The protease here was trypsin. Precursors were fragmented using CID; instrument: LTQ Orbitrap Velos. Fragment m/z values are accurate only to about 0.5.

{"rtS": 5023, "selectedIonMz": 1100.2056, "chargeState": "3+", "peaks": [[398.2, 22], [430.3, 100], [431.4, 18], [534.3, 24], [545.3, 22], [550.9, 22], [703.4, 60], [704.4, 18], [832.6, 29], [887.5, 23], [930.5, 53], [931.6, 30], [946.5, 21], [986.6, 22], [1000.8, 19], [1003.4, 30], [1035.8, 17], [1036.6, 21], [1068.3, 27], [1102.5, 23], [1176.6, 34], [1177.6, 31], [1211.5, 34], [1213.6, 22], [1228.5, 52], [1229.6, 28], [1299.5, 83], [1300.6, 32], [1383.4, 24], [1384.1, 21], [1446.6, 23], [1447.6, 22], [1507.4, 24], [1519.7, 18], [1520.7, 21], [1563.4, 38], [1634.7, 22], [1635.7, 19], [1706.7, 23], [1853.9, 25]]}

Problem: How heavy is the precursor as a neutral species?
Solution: 3297.595 Da = 3 × (m/z − 1.00728).

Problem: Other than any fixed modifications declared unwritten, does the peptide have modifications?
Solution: Yes. To be listed: oxidation on M18.

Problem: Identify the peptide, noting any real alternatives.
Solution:
#1 LHLGIPEAVFVEDVDAFM(ox)AQPGNESADAALR - 0.98

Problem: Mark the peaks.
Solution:
430.3	y4+
431.4	y4+ isotope
534.3	b5+
545.3	y5+
550.9	y11++
703.4	y7+
704.4	y7+ isotope
832.6	y8+ or y16++
930.5	b9+
931.6	b9+ isotope
946.5	y9+
1000.8	b18++
1003.4	y10+
1035.8	b19++
1102.5	y21-H2O++
1176.6	b11+
1177.6	b11+ isotope
1211.5	y12-NH3+
1228.5	y12+
1229.6	y12+ isotope
1299.5	y13+
1300.6	y13+ isotope
1383.4	y26++
1446.6	y14+
1447.6	y14+ isotope
1519.7	b14+
1520.7	b14+ isotope
1634.7	b15+
1635.7	b15+ isotope

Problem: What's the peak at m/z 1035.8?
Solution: m/z 1035.8 is b19++: the first 19 residues (LHLGIPEAVFVEDVDAFMA), charge 2+.